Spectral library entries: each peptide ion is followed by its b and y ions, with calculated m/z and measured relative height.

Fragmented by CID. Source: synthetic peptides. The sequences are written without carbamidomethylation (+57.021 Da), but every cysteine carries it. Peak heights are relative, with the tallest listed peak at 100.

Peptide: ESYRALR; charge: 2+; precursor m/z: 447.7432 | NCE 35
175.119 28 y1
258.174 2 y4 2+
288.203 12 y2
304.145 1 b5 2+
339.706 9 y5 2+
359.240 29 y3
360.687 6 b6 2+
383.222 100 y6 2+
515.341 2 y4
536.246 5 b4
607.283 6 b5
720.367 28 b6
765.437 2 y6

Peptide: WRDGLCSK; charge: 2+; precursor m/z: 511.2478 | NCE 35
147.113 9 y1
234.145 31 y2
258.122 16 b4 2+
282.644 3 y5 2+
314.664 6 b5 2+
340.158 6 y6 2+
343.188 28 b2
394.175 34 y3
418.208 12 y7 2+
438.195 22 b7 2+
458.215 84 b3
564.281 59 y5
628.320 78 b5
679.308 56 y6
788.351 75 b6
835.409 6 y7
875.383 100 b7

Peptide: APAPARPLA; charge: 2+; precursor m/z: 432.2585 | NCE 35
169.097 30 b2
203.139 2 y2
228.650 4 y4 2+
240.134 38 b3
300.192 4 y3
312.695 41 y6 2+
331.193 7 b7 2+
337.187 2 b4
348.214 70 y7 2+
387.735 51 b8 2+
396.740 90 y8 2+
408.224 5 b5
456.293 4 y4
527.330 8 y5
564.325 5 b6
624.383 100 y6
661.378 1 b7
695.420 48 y7
774.462 4 b8
792.473 2 y8

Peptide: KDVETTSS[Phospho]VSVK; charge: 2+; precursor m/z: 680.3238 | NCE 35
244.129 19 b2
246.181 34 y2
333.213 37 y3
337.671 3 b6 2+
343.198 13 b3
381.187 5 b7 2+
394.184 4 y7 2+
432.282 53 y4
444.707 8 y8 2+
464.687 1 b8 2+
472.240 37 b4
509.229 7 y9 2+
514.221 4 b9 2+
557.737 11 b10 2+
558.763 6 y10 2+
573.288 50 b5
599.280 60 y5
607.271 48 b11 2+
616.276 100 y11 2+
674.336 5 b6
686.312 2 y6
787.360 13 y7
888.407 48 y8
928.366 12 b8
1017.450 6 y9
1027.434 6 b9
1114.466 5 b10
1116.518 35 y10
1213.535 21 b11
1231.545 4 y11

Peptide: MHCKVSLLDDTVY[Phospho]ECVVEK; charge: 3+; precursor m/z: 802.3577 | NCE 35
269.107 21 b2
276.155 7 y2
372.170 2 b6 2+
375.224 8 y3
382.186 1 y6 2+
429.137 14 b3
474.292 5 y4
485.254 13 b8 2+
503.701 2 y7 2+
542.768 32 b9 2+
553.235 14 y8 2+
557.232 6 b4
600.281 27 b10 2+
603.759 3 y9 2+
634.323 17 y5
650.805 29 b11 2+
656.301 17 b5
661.273 3 y10 2+
700.339 40 b12 2+
718.786 5 y11 2+
743.333 8 b6
763.365 37 y6
775.328 18 y12 2+
821.854 12 b13 2+
831.870 6 y13 2+
856.417 16 b7
875.386 3 y14 2+
886.375 16 b14 2+
924.920 2 y15 2+
966.391 10 b15 2+
969.501 17 b8
988.968 7 y16 2+
1006.395 100 y7
1015.925 7 b16 2+
1065.459 17 b17 2+
1068.983 29 y17 2+
1084.528 11 b9
1105.464 25 y8
1129.980 22 b18 2+
1137.513 7 y18 2+
1199.555 4 b10
1206.511 13 y9
1300.602 3 b11
1321.538 7 y10
1436.565 8 y11
1549.649 1 y12

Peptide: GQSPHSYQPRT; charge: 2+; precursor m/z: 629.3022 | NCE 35
186.087 2 b2
273.119 5 b3
370.172 2 b4
444.720 33 y7 2+
493.246 100 y8 2+
507.231 15 b5
536.762 83 y9 2+
594.263 11 b6
664.341 14 y5
751.373 39 y6
888.432 13 y7
985.485 28 y8
1072.517 10 y9

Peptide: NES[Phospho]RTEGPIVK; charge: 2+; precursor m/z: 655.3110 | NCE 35
244.093 1 b2
246.181 4 y2
411.091 2 b3
450.269 2 y8 2+
456.318 2 y4
476.182 1 b8 2+
513.340 24 y5
532.724 1 b9 2+
533.768 17 y9 2+
567.192 2 b4
582.258 3 b10 2+
598.290 100 y10 2+
642.382 3 y6
743.430 2 y7
797.283 9 b6
854.304 1 b7
899.531 2 y8
1064.441 3 b9
1066.529 5 y9
1163.509 7 b10

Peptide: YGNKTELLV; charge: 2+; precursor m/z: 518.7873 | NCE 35
221.092 2 b2
231.170 11 y2
232.119 1 b4 2+
335.135 2 b3
344.254 3 y3
403.706 11 b7 2+
437.256 1 y8 2+
460.248 100 b8 2+
463.230 5 b4
473.297 1 y4
564.278 2 b5
574.345 2 y5
693.320 5 b6
702.440 2 y6
806.404 45 b7
816.483 3 y7
873.504 2 y8
919.488 31 b8

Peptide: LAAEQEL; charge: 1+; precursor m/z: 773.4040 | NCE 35
256.166 2 b3
385.208 10 b4
389.203 16 y3
513.267 45 b5
518.246 7 y4
589.283 20 y5
642.309 100 b6
660.320 7 y6

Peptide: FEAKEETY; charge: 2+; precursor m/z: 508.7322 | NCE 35
182.081 19 y1
277.118 45 b2
283.129 10 y2
348.155 5 b3
367.671 1 b6 2+
412.171 1 y3
418.195 14 b7 2+
435.198 1 y7 2+
476.250 3 b4
541.214 2 y4
605.293 2 b5
669.309 9 y5
734.336 13 b6
740.346 100 y6
835.383 39 b7
869.389 6 y7

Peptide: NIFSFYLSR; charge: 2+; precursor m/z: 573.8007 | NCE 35
228.134 17 b2
262.151 6 y2
375.203 17 b3
460.237 4 y7 2+
462.235 4 b4
516.779 6 y8 2+
538.298 14 y4
609.303 2 b5
685.367 11 y5
772.399 25 y6
885.451 3 b7
919.467 100 y7
972.483 2 b8

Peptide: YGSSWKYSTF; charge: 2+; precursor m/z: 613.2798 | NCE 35
221.092 37 b2
267.134 50 y2
308.124 23 b3
354.166 10 y3
395.156 10 b4
416.205 3 y6 2+
459.721 3 y7 2+
480.217 23 b8 2+
503.237 20 y8 2+
517.229 30 y4
530.740 57 b9 2+
581.235 67 b5
645.324 83 y5
709.330 33 b6
831.404 83 y6
872.394 43 b7
918.436 50 y7
959.426 80 b8
1005.468 57 y8
1060.473 100 b9
1062.489 23 y9

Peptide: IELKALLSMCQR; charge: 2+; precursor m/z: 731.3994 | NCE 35
243.134 13 b2
303.178 4 y2
356.218 12 b3
391.263 3 b7 2+
397.686 1 y6 2+
434.779 3 b8 2+
454.228 3 y7 2+
463.208 19 y3
484.313 12 b4
489.747 5 y8 2+
553.794 27 y9 2+
555.350 24 b5
580.314 7 b10 2+
594.249 23 y4
610.336 96 y10 2+
644.344 8 b11 2+
668.434 33 b6
674.857 25 y11 2+
681.281 100 y5
781.518 37 b7
794.365 68 y6
868.550 11 b8
907.449 67 y7
978.486 96 y8
999.591 9 b9
1106.581 9 y9
1159.621 5 b10
1219.665 8 y10
1287.680 7 b11

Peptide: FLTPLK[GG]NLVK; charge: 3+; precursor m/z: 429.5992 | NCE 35
147.113 5 y1
246.181 5 y2
261.160 17 b2
358.227 6 y5 2+
359.265 2 y3
362.207 9 b3
407.745 2 b6 2+
414.769 4 y6 2+
463.295 15 y7 2+
473.308 8 y4
513.819 100 y8 2+
521.308 1 b8 2+
570.842 7 b9 2+
572.344 2 b5
715.446 2 y5